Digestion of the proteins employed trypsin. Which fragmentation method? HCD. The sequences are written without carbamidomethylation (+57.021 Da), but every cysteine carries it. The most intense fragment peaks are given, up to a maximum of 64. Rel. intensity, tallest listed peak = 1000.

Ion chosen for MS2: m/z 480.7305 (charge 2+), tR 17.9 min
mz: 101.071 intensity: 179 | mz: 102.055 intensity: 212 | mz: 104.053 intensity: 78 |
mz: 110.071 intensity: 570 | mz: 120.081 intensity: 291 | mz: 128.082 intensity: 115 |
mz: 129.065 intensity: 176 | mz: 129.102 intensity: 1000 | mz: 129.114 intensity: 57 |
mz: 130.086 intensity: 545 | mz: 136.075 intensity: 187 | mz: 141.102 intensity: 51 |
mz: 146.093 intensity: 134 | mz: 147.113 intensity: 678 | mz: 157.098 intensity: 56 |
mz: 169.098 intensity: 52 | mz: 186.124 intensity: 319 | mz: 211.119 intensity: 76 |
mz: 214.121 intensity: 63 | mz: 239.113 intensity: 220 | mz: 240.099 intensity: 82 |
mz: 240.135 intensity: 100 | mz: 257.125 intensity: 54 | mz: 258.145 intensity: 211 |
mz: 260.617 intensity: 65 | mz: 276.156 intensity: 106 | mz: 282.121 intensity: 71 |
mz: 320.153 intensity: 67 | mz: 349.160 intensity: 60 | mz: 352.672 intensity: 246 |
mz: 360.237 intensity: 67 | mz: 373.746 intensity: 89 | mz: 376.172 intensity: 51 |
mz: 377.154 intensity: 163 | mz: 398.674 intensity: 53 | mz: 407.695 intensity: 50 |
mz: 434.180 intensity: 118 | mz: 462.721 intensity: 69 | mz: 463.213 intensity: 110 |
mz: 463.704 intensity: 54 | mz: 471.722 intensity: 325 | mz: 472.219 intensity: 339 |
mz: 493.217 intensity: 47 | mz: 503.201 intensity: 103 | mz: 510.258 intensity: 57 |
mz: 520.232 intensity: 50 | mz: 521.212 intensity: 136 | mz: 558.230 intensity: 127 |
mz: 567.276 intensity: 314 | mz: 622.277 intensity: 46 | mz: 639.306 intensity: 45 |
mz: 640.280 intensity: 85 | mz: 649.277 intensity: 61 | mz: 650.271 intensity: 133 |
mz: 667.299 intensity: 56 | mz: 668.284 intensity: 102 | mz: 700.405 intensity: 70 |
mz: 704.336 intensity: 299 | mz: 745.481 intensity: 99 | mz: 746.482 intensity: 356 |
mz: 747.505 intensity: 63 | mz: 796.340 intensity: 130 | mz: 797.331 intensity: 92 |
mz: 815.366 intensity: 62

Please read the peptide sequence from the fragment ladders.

Precursor: m/z 480.7305; charge: 2+; neutral mass: 959.446 Da.

For the y series, read from the C-terminus and start from water plus a proton (19.018):
y1 147.113: +128.095 = K
y2 276.156: +129.043 = E
y4 510.258: +234.102 = a gap that fits A + Y, or F + S, or H + P (order open)
y5 567.276: +57.018 = G
y6 704.336: +137.060 = H
What is left from the last y ion to MH+: 256.12 = possibly Q + Q

These steps get as far as <256.12>HG<234.102>EK, leaving the gaps open.

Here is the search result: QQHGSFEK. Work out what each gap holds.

Gap 256.12 -> QQ (256.117)
Gap 234.102 -> SF (234.100)
Peptide mass: 959.446 Da (calculated).

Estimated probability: 99%
Matched peaks: 147.113 is y1, 276.156 is y2, 510.258 is y4, 567.276 is y5, 704.336 is y6, 352.672 is y6++, 257.125 is b2, 129.102 is y1-H2O, 130.086 is y1-NH3, 258.145 is y2-H2O, 815.366 is y7-NH3, 407.695 is y7-H2O++, 239.113 is b2-H2O, 240.099 is b2-NH3, 376.172 is b3-H2O, 377.154 is b3-NH3, 434.180 is b4-NH3, 520.232 is b5-H2O, 521.212 is b5-NH3, 260.617 is b5-H2O++, 667.299 is b6-H2O, 668.284 is b6-NH3, 796.340 is b7-H2O, 797.331 is b7-NH3, 398.674 is b7-H2O++, 101.071 is a1, 471.722 is precursor-H2O++, 472.219 is precursor-NH3++, 282.121 is HGS internal, 102.055 is E immonium, 110.071 is H immonium, 120.081 is F immonium